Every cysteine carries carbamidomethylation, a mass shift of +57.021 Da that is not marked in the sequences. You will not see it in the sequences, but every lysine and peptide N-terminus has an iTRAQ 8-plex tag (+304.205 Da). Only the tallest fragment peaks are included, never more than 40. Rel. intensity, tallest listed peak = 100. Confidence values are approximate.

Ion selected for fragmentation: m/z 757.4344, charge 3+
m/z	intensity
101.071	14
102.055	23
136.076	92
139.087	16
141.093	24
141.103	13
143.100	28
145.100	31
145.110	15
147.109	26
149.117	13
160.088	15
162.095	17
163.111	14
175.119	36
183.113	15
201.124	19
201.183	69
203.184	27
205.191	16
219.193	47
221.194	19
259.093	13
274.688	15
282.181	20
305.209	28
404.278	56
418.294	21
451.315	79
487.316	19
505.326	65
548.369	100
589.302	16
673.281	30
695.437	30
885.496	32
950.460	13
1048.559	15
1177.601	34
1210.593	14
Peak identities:
y1 +K	451.315
y2 +P	548.369
y2²⁺	274.688
y3 +F	695.437
b1 +V	404.278
b2 +T	505.326
b6	885.496
b7 +Y	1048.559
b8 +E	1177.601
b2-H2O	487.316
internal VT-H2O	183.113
internal VT	201.124
internal PPEGYE	673.281
Imm-E	102.055
Imm-Y	136.076
whole tag	305.209
Call: VTPPEGYEVVTVFPK [almost certain, 99%]
Formula: C93[13C]14H168N22[15N]2O29
Theoretical neutral mass: 2269.2819 Da
Mass error: -0.3 ppm
Intensity explained: 55%
Bonds covered: 8 of 14
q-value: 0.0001
From protein: PDZ and LIM domain protein 1 (PDLIM1, O00151)
Position in protein: 315-329
Residues the ladder does not order: P3-G6, V9-V12

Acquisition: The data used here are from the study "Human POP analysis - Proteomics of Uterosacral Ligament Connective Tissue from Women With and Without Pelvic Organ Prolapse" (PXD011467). Organism(s): Homo sapiens. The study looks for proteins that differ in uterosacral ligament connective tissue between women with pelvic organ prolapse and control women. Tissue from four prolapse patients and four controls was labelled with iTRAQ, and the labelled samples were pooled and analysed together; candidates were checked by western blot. Sample conditions: material: uterosacral ligament connective tissue. Digested with trypsin. Measured on Q Exactive.